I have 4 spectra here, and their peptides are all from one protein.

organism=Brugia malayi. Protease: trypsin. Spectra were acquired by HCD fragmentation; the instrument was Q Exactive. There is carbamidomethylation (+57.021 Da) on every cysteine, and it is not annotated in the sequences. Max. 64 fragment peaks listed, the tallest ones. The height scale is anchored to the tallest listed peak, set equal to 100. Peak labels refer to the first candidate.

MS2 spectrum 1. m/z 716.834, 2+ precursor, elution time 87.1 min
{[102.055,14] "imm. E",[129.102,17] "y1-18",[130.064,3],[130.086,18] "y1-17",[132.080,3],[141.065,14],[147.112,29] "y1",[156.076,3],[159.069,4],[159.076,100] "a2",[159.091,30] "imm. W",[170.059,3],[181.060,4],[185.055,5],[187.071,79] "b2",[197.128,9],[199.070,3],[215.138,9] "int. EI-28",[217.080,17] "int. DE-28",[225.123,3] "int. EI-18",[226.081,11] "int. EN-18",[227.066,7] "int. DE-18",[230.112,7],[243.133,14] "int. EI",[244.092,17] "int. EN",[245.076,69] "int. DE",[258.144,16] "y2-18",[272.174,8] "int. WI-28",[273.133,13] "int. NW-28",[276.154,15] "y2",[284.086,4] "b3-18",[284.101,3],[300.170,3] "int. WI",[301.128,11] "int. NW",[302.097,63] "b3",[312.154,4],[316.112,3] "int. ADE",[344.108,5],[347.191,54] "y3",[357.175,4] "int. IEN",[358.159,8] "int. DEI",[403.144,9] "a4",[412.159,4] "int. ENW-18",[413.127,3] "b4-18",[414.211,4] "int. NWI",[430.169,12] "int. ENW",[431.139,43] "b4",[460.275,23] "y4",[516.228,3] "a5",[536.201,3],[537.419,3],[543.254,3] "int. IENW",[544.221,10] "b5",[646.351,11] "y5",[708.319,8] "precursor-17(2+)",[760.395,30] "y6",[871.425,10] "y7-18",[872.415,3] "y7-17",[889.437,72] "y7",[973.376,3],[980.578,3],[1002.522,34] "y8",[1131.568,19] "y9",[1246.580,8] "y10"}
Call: DADEIENWIAEK (99%)

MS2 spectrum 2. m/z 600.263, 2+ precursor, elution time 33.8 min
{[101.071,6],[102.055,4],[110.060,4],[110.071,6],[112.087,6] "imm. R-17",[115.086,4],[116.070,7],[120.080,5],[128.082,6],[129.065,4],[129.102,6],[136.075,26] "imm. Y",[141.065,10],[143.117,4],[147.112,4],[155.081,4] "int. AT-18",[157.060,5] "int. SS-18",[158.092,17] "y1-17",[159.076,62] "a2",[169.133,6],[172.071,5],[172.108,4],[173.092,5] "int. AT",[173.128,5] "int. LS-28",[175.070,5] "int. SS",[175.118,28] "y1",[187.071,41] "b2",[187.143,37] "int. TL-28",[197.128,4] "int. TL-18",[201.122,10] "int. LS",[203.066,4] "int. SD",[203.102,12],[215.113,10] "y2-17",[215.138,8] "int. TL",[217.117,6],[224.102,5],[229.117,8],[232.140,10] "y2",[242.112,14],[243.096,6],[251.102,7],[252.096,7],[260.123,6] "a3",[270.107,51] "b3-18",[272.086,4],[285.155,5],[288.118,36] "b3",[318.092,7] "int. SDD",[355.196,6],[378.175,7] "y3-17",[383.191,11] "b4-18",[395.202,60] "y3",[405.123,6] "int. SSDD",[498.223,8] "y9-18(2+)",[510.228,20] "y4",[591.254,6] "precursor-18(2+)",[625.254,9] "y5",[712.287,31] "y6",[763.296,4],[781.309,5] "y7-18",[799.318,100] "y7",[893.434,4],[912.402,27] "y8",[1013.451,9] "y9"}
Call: DATLSSDDYGR (99%)

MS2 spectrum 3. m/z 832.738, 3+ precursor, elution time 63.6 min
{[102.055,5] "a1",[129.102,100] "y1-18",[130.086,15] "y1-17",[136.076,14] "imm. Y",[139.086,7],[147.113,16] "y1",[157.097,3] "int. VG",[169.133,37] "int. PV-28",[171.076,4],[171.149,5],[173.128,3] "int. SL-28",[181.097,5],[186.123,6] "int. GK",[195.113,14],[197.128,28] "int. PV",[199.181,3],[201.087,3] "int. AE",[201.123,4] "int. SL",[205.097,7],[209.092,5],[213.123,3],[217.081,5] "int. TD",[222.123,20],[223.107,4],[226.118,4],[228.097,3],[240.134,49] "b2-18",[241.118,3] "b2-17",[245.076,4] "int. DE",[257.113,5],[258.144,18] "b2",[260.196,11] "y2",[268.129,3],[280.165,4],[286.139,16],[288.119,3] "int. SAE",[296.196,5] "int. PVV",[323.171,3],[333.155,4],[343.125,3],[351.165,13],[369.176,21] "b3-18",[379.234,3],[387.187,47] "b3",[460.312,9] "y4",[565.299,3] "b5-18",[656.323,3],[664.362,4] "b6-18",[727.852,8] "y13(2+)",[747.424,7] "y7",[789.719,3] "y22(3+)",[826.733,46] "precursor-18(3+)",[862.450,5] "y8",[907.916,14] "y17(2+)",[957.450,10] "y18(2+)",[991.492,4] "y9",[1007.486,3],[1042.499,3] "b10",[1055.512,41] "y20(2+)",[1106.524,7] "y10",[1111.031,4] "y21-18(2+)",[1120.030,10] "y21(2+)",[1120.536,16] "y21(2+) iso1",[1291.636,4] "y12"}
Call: EKEPVVGSTDYGKDEDSAESLLK (99%)

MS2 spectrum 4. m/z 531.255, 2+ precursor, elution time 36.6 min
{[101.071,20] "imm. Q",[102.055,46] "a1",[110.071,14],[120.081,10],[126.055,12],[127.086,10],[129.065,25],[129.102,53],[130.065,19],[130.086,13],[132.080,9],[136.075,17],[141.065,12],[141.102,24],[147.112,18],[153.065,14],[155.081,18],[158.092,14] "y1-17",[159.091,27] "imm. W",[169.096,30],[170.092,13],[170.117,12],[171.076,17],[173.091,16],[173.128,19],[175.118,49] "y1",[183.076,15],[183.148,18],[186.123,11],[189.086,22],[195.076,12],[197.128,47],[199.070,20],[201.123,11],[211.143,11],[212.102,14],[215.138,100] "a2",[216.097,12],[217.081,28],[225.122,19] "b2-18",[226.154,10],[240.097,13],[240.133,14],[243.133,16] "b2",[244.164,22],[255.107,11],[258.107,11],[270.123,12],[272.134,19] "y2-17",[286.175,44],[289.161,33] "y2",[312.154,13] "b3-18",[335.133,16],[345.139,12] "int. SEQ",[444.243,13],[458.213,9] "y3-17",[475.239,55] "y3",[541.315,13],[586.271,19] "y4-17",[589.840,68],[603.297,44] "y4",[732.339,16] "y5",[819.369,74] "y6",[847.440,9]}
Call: ELSEQWNR (99%)

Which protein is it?
BMA-SPC-1 (Bma-spc-1, A0A0H5S2L4).